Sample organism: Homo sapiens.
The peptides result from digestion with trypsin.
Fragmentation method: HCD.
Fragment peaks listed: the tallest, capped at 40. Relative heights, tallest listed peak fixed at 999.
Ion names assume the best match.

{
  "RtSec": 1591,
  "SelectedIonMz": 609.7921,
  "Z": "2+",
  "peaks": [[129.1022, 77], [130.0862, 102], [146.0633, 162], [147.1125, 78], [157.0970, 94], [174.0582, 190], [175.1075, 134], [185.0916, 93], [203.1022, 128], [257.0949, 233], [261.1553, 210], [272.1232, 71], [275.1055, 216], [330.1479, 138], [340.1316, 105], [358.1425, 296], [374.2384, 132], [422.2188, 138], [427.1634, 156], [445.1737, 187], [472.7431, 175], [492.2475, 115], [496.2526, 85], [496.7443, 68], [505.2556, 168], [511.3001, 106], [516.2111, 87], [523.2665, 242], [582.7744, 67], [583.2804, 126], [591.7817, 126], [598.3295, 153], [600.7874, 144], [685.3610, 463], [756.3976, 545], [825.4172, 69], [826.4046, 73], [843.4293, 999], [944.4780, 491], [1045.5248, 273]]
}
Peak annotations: 147.1125 -> y1; 261.1553 -> y2; 374.2384 -> y3; 511.3001 -> y4; 598.3295 -> y5; 685.3610 -> y6; 756.3976 -> y7; 843.4293 -> y8; 422.2188 -> y8 2+; 944.4780 -> y9; 472.7431 -> y9 2+; 1045.5248 -> y10; 523.2665 -> y10 2+; 174.0582 -> b1; 275.1055 -> b2; 129.1022 -> y1-H2O; 130.0862 -> y1-NH3; 825.4172 -> y8-H2O; 826.4046 -> y8-NH3; 257.0949 -> b2-H2O; 358.1425 -> b3-H2O; 445.1737 -> b4-H2O; 516.2111 -> b5-H2O; 146.0633 -> a1; 600.7874 -> p-H2O 2+; 175.1075 -> int(TT-CO); 185.0916 -> int(TT-H2O); 203.1022 -> int(TT)
Peptide matches: {"(ac)-MTTSASSHLNK": "confident"}
PTMs: acetylation on the N-terminus; Calculated mass: 1217.5710 Da; Protein: Glutamine synthetase (GLUL, P15104); Location: 1-11; Species: Homo sapiens; Stretches of unproven order: none